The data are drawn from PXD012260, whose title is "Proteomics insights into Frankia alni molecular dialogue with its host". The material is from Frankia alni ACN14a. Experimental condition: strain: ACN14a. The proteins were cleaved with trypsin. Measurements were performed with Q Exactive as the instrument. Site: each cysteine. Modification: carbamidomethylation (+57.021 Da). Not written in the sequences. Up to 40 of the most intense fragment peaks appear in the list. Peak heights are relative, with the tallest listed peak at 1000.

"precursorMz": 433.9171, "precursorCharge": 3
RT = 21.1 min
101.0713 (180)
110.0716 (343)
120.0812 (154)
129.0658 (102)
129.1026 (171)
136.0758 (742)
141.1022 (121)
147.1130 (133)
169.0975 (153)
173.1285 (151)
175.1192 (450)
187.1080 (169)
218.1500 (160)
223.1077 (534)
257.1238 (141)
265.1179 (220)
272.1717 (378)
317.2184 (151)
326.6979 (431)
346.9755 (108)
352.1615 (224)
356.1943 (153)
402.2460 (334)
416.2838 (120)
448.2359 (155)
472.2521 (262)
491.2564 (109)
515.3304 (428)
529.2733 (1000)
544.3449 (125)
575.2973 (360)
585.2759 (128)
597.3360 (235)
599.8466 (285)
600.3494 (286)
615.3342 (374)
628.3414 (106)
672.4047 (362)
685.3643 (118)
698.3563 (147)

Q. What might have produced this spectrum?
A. RVTDGVGAQVVAK - 99%

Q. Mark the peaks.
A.
- 101.0713: imm(Q)
- 129.1026: y1-H2O
- 147.1130: y1
- 218.1500: y2
- 257.1238: internal GAQ
- 317.2184: y3
- 356.1943: internal VGAQ
- 416.2838: y4
- 472.2521: b4
- 529.2733: b5
- 544.3449: y5
- 600.3494: a6
- 628.3414: b6
- 672.4047: y7
- 685.3643: b7

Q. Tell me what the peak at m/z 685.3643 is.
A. Ion b7 is the peak at m/z 685.3643: the first 7 residues (RVTDGVG), charge 1+.

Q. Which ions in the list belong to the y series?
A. y1, y2, y3, y4, y5 and y7.

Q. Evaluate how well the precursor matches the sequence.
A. The calculated m/z is 433.9175, so the error is -0.9 ppm.